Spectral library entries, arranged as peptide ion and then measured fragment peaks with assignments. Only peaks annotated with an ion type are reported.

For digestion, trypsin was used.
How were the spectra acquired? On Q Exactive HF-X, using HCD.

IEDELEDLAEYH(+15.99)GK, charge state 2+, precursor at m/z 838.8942
102.057 130 immonium E
110.073 115 immonium H
129.104 119 y1-H2O
136.078 133 immonium Y
147.115 138 y1
204.137 144 y2
215.142 961 a2
227.068 82 int(ED-H2O)
243.137 999 b2
245.080 477 int(ED)
340.164 192 y3-NH3
356.113 128 int(EDE-H2O)
357.193 335 y3
358.165 896 b3
374.124 298 int(EDE)
459.215 198 a4
469.198 225 b4-H2O
487.210 644 b4
502.249 83 y4-H2O
520.258 635 y4
572.303 150 a5
600.298 171 b5
631.292 400 y5-H2O
649.303 543 y5
702.337 136 y6-H2O
720.341 946 y6
833.427 417 y7
844.364 121 b7
948.456 675 y8
1059.494 209 y9-H2O
1077.500 706 y9
1190.586 353 y10
1319.621 100 y11
1434.653 311 y12
Match probability: 90%

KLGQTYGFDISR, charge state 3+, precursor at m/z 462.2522
120.083 780 immonium F
136.078 999 immonium Y
175.122 169 y1
237.125 60 y4-NH3^2
245.128 75 y2-NH3
262.155 203 y2
320.129 59 int(GFD)
375.241 360 y3
427.276 51 b4
490.269 555 y4
510.312 167 b5-H2O
511.299 72 b5-NH3
528.323 212 b5
619.333 83 y5-H2O
637.339 153 y5
694.362 613 y6
748.410 105 b7
857.422 55 y7
Match probability: 99%

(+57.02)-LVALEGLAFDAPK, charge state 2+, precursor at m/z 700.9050
120.083 53 immonium F
129.104 50 y1-H2O
130.088 22 y1-NH3
143.120 726 a1
147.115 65 y1
157.136 39 int(AL-CO)
185.131 39 int(AL)
215.142 102 int(LE-CO)
226.157 27 y2-H2O
242.155 81 int(GLA)
242.190 999 a2
243.137 83 int(LE)
244.169 143 y2
270.185 355 b2
315.207 84 y3
341.223 349 b3
371.196 42 int(ALEG)
430.236 61 y4
454.308 44 b4
577.306 68 y5
640.382 29 b6
648.346 77 y6
818.451 186 y8
947.498 155 y9
1060.582 132 y10
1131.620 432 y11
1230.690 56 y12
Match probability: 85%

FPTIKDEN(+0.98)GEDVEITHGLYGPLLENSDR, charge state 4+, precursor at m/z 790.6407
120.083 573 immonium F
136.078 283 immonium Y
175.122 266 y1
217.137 216 a2
245.132 172 b2
268.170 194 int(GPL)
377.183 135 y3
472.251 225 y8^2
491.227 531 y4
620.272 999 y5
624.283 134 b11^2
628.637 136 b17^3
733.357 750 y6
846.447 220 y7
907.469 206 y16^2
943.490 222 y8
998.995 192 b18^2
1080.528 135 b19^2
1109.038 514 b20^2
1163.586 170 y10
1214.106 182 b22^2
1333.690 137 y12
Match probability: 85%